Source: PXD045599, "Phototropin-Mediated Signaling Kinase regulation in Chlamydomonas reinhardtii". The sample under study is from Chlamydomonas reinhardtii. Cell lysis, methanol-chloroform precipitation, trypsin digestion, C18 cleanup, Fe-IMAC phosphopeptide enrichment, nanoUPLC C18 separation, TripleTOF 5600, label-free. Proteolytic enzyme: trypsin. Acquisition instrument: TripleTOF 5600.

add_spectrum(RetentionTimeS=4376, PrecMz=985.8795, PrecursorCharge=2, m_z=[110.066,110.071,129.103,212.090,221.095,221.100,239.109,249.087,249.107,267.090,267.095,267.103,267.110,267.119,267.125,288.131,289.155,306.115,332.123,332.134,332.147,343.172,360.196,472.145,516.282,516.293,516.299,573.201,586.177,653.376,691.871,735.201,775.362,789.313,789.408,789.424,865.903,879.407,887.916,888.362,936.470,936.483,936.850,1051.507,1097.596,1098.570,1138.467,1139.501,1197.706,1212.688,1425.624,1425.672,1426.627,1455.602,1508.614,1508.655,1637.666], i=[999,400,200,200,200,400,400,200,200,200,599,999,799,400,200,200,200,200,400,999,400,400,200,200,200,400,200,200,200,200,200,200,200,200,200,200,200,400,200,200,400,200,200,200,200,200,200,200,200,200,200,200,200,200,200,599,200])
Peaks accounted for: 360.196 y3 +ANR, 516.293 y5 +GV, 789.408 y7 +SW, 936.470 y8 +F, 1051.507 y9 +D, 267.110 b2 +HE, 343.172 y3-NH3, 1425.624 y13-H3PO4, 110.071 H immonium, 1426.627 y13-H3PO4+i
Rank 1: HET(+79.97)SSMS(+79.97)DFSWGVANR (prob. 0.20) / HET(+79.97)SS(+79.97)MSDFSWGVANR (prob. 0.20) / HET(+79.97)S(+79.97)SMSDFSWGVANR (prob. 0.15) / HETS(+79.97)S(+79.97)MSDFSWGVANR (prob. 0.15)
These differ only in where the modification sits.
Neutral mass: 1969.744 Da